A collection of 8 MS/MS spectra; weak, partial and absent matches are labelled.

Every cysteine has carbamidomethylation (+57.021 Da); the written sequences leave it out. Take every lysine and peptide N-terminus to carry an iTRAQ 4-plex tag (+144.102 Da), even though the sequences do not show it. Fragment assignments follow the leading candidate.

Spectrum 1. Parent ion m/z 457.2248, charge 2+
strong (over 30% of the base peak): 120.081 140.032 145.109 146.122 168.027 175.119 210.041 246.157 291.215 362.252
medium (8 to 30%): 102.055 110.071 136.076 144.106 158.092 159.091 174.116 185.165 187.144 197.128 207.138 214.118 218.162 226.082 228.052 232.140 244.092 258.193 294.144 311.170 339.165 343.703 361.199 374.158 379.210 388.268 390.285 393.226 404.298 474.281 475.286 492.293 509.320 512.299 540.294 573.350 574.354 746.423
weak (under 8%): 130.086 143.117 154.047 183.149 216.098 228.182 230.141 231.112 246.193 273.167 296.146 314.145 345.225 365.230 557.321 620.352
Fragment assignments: no ion series assigned
Potential peptides: no reliable match

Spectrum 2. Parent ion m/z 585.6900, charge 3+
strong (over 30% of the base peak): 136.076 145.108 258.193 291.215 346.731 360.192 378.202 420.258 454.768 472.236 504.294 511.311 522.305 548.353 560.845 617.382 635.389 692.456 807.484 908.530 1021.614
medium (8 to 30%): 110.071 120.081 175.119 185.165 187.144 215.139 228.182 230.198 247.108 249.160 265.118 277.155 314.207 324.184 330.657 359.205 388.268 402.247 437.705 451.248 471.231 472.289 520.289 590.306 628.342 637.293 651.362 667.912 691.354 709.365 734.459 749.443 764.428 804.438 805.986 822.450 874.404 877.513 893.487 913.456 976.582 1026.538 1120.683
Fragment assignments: no ion series assigned
Potential peptides: unidentified

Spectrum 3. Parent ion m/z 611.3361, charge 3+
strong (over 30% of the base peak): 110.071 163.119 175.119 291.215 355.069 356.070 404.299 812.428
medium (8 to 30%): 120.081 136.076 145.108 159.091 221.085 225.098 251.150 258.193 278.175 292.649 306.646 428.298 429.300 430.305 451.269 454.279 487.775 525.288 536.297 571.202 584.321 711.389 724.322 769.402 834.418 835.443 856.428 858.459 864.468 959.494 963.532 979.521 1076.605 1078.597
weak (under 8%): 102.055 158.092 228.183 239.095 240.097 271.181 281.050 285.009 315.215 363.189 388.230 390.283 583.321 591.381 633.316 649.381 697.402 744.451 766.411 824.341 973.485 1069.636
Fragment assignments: no ion series assigned
Potential peptides: unidentified

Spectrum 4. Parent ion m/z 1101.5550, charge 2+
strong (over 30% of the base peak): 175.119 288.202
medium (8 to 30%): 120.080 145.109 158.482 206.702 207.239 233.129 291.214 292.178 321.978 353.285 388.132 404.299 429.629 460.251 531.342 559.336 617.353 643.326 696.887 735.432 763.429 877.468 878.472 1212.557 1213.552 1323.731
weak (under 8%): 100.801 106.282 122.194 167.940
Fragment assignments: 175.119 -> y_1; 288.202 -> y_2; 460.251 -> y_4; 1212.557 -> y_10; 292.178 -> b_1; 559.336 -> b_4; 763.429 -> b_6; 877.468 -> b_7; 531.342 -> a_4; 735.432 -> a_6; 120.080 -> immonium F; 145.109 -> tag ion; 878.472 -> b_7 M+1
Potential peptides:
1) FGPLGFNIPYEFTDGDLR, probability 0.90

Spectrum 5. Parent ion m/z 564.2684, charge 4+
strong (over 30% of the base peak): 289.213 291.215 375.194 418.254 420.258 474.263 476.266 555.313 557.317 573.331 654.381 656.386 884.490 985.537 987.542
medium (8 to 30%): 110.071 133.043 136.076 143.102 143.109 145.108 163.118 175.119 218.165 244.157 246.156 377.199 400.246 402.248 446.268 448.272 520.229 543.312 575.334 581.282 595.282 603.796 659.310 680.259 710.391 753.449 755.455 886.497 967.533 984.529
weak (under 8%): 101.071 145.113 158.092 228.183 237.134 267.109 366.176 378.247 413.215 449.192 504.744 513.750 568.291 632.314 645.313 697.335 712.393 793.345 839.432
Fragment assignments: no ion series assigned
Potential peptides: unassigned

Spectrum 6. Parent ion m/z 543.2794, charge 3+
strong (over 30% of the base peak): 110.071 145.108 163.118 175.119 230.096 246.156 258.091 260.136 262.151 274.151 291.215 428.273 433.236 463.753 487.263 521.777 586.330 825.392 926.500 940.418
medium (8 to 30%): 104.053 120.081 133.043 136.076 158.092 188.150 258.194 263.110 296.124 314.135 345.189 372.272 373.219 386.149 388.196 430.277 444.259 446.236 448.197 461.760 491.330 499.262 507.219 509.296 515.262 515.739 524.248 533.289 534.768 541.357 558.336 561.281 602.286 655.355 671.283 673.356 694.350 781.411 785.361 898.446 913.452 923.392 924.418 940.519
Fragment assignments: no ion series assigned
Potential peptides: none found

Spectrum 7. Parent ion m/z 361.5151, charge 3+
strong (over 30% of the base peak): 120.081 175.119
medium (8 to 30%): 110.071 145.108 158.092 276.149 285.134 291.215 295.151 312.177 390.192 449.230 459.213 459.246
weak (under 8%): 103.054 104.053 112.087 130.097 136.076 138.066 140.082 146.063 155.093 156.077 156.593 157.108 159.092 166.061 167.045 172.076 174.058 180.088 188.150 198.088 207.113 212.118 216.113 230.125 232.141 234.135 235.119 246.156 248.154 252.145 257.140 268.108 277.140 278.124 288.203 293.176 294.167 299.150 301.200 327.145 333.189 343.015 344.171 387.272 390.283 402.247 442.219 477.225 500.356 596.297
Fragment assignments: 175.119 -> y_1; 312.177 -> y_2; 156.593 -> y_2^2; 459.246 -> y_3; 230.125 -> y_3^2; 276.149 -> b_1; 390.192 -> b_2; 477.225 -> b_3; 157.108 -> y_1-H2O; 158.092 -> y_1-NH3; 294.167 -> y_2-H2O; 295.151 -> y_2-NH3; 442.219 -> y_3-NH3; 459.213 -> b_3-H2O; 248.154 -> a_1; 449.230 -> a_3; 257.140 -> int FH-CO; 285.134 -> int FH; 104.053 -> immonium M; 110.071 -> immonium H; 112.087 -> immonium R-NH3; 120.081 -> immonium F; 145.108 -> tag ion
Potential peptides:
1) MNSFFHR, probability 0.65

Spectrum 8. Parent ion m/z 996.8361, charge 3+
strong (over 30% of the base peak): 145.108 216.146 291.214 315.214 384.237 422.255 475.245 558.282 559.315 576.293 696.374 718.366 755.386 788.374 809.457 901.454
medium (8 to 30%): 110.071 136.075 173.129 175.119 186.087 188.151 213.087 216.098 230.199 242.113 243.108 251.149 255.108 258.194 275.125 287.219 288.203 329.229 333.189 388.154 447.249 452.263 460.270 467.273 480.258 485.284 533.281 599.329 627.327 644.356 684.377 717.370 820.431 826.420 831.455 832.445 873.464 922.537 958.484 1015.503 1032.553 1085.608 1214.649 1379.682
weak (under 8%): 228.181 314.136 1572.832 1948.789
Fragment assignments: no ion series assigned
Potential peptides: not identified

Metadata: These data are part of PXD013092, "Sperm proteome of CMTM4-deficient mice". Sample origin: Mus musculus. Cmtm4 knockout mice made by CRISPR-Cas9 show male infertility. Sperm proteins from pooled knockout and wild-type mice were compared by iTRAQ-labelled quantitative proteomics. Conditions of this sample: material: sperm; itraq mix: Cmtm4 knockout and wild type. Protein cleavage by trypsin. These spectra were measured on Q Exactive.